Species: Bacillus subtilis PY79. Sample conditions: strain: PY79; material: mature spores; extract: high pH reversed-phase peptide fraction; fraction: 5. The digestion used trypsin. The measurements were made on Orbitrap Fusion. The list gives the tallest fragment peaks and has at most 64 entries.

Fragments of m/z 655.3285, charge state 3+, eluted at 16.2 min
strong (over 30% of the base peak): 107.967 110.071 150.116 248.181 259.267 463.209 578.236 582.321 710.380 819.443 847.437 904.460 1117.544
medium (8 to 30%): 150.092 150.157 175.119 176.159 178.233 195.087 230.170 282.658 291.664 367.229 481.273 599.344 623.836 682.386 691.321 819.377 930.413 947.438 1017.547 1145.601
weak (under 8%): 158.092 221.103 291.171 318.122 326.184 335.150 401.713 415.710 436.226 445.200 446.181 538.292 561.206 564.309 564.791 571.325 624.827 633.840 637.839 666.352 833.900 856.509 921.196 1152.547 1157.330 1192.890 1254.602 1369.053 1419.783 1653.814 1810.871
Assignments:
- 110.071: imm(H)
- 158.092: y1-NH3+
- 175.119: y1+
- 195.087: HG internal
- 230.170: intact tag
- 282.658: b3-H2O++
- 291.664: b3++
- 318.122: y2-NH3+
- 335.150: y2+
- 367.229: b1+
- 415.710: b5-NH3++
- 445.200: y3-H2O+
- 446.181: y3-NH3+
- 463.209: y3+
- 481.273: b2+
- 561.206: y4-NH3+
- 564.309: b3-H2O+
- 564.791: b8-NH3++
- 578.236: y4+
- 582.321: b3+
- 682.386: a4+
- 691.321: y5+
- 710.380: b4+
- 819.377: y6+
- 819.443: a5+
- 847.437: b5+
- 904.460: b6+
- 930.413: y7-NH3+
- 947.438: y7+
- 1017.547: b7+
- 1117.544: y9+
- 1145.601: b8+
- 1254.602: y10+
Candidates:
  [+229.1629]-HNTQHGLQQLN[+0.9840]QC[+57.0215]R - almost certain, 99%
Monoisotopic mass: 1962.9645 Da
Error: -0.4 ppm
Explained intensity: 66%
Bonds covered: 13 of 13
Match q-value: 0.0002
Source protein: Uncharacterized protein YxeD (yxeD, P54943)
Position in protein: 2-15
Precursor neutral mass: 1962.964 Da
Order not fixed by the main ion series: none